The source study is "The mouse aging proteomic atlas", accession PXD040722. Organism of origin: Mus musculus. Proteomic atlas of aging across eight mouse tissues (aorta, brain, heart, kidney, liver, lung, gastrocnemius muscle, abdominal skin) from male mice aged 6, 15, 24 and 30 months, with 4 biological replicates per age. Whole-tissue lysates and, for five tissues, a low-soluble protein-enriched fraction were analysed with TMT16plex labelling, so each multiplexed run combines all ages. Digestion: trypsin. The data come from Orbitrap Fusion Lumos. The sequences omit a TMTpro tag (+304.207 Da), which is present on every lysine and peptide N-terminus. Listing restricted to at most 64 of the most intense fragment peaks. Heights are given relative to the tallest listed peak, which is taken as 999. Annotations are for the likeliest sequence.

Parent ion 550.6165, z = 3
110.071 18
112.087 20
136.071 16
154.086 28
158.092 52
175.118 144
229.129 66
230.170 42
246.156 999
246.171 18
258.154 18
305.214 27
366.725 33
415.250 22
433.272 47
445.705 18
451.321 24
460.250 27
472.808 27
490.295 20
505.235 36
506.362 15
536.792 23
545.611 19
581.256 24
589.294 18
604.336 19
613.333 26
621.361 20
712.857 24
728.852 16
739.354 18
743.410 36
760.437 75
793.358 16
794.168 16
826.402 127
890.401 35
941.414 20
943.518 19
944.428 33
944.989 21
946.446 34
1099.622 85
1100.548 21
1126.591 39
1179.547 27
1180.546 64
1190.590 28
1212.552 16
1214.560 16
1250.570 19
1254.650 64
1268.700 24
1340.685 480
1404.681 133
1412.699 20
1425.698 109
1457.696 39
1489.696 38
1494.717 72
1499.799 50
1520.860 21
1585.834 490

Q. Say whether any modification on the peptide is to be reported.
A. Yes. Mods: oxidation on M8.

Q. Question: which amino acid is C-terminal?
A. Arginine [R].

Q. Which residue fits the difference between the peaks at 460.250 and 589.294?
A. Spacing 129.044 -> glutamate (E), residue mass 129.043.

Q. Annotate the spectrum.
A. {"175.118": "y_1 +R", "246.156": "y_2 +A", "460.250": "y_4 +VD", "589.294": "y_5 +E", "793.358": "y_7 +GM[Oxidation]", "890.401": "y_8 +P", "445.705": "y_8(2+)", "433.272": "b_2 +GA", "490.295": "b_3 +G", "604.336": "b_4 +N", "760.437": "b_5 +R", "1190.590": "b_9", "1404.681": "b_11 +VD", "158.092": "y_1-NH3", "229.129": "y_2-NH3", "826.402": "y_8-CH4SO", "743.410": "b_5-NH3", "1126.591": "b_9-CH4SO", "1340.685": "b_11-CH4SO", "1457.696": "b_12-H2O", "112.087": "R-NH3 immonium", "305.214": "whole tag"}

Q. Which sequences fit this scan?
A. GAGNRPGM[Oxidation]EVDAR (confidence 0.99)

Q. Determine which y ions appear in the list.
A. y1, y2, y4, y5, y7 and y8.

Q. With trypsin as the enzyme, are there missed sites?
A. Missed cleavages: none.